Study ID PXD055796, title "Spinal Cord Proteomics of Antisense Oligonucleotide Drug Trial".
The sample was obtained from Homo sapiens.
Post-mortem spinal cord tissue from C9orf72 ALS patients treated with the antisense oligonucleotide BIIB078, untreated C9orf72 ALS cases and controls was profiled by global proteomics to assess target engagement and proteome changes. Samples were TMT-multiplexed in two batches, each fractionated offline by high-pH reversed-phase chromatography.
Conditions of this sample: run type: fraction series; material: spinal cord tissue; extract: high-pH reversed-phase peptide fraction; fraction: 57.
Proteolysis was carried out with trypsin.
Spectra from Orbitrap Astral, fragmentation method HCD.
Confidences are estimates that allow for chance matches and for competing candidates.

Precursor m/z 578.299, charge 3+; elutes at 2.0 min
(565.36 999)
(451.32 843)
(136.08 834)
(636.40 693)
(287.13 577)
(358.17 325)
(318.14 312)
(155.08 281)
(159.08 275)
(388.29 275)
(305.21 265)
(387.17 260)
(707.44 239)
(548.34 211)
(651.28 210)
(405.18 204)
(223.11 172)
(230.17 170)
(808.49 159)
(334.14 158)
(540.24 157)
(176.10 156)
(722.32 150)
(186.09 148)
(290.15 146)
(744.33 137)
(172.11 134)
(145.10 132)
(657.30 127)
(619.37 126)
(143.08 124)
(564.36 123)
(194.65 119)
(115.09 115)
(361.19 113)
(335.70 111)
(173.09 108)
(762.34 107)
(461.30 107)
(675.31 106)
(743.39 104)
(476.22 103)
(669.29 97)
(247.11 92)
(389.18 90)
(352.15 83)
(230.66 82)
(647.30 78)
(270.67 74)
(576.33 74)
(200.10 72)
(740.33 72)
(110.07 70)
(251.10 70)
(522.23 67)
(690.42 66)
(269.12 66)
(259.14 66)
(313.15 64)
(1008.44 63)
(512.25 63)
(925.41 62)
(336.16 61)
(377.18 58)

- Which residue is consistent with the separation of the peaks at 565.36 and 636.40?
  The peaks are 71.04 apart, matching alanine (A) with residue mass 71.04.

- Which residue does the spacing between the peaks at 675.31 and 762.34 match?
  gap=87.03; residue=serine (S); residue mass=87.03

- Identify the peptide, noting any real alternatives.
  {"TGQAPGYSYTAANK(tmtpro)": 0.99}

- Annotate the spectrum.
  451.32 y1 +K(tmtpro), 565.36 y2 +N, 636.40 y3 +A, 707.44 y4 +A, 808.49 y5 +T, 159.08 b2 +TG, 287.13 b3 +Q, 358.17 b4 +A, 512.25 b6 +PG, 675.31 b7 +Y, 762.34 b8 +S, 925.41 b9 +Y, 548.34 y2-NH3, 619.37 y3-NH3, 690.42 y4-NH3, 269.12 b3-H2O, 657.30 b7-H2O, 744.33 b8-H2O, 1008.44 b10-H2O, 259.14 a3, 115.09 internal-AA-CO, 143.08 internal-AA, 145.10 internal-TA-CO, 155.08 internal-PG, 172.11 internal-QA-CO, 173.09 internal-TA, 186.09 internal-GQ, 200.10 internal-QA, 223.11 internal-YS-CO, 251.10 internal-YS, 318.14 internal-PGY, 334.14 internal-SYT-H2O, 336.16 internal-YTA, 352.15 internal-SYT, 389.18 internal-APGY, 405.18 internal-PGYS, 669.29 internal-PGYSYT, 136.08 immonium Y, 305.21 intact tag